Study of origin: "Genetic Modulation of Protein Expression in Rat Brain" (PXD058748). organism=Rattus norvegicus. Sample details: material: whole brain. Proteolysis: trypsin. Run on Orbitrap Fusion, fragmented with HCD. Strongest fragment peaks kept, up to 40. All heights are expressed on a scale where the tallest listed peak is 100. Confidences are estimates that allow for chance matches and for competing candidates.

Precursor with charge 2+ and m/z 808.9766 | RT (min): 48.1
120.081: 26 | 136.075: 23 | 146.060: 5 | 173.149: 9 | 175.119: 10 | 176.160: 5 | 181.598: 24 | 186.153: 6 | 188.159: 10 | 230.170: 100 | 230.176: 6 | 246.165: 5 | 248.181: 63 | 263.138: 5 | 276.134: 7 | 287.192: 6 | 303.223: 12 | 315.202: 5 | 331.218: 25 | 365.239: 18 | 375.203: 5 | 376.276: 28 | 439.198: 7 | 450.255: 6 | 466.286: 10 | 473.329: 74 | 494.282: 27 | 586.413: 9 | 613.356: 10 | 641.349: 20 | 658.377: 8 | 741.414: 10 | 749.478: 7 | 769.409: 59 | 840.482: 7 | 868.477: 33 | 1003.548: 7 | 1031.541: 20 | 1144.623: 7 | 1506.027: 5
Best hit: [+229.1629]-TYFQVYLPK[+229.1629]
Match confidence: 0.99
Mods: a TMT 6/10/11-plex tag on the N-terminus and a TMT 6/10/11-plex tag on K9; Calculated mass: 1615.9380 Da; Explained intensity: 74%; Organism: Rattus norvegicus; Residues the ladder does not order: none
Peak identities:
376.276,y1+
473.329,y2+
586.413,y3+
749.478,y4+
331.218,b1+
494.282,b2+
641.349,b3+
769.409,b4+
868.477,b5+
1031.541,b6+
1144.623,b7+
303.223,a1+
466.286,a2+
613.356,a3+
741.414,a4+
840.482,a5+
1003.548,a6+
263.138,int. VY
276.134,int. FQ
375.203,int. FQV
439.198,int. YFQ
120.081,imm. F
136.075,imm. Y
230.170,cleaved tag